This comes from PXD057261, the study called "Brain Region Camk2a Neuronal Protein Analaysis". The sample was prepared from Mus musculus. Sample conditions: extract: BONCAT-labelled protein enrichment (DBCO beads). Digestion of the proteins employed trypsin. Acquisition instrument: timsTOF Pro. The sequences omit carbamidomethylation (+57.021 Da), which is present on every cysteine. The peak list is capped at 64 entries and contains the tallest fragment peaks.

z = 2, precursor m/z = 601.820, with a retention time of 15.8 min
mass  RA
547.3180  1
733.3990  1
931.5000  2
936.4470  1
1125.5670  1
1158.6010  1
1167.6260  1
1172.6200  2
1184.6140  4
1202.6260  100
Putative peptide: [+27.9949]-RSPTWTALSR
Match confidence: very low
Measured neutral mass: 1201.625 Da
Fragment ions:
y5	547.3180
y6	733.3990
y8	931.5000
prec	1202.6260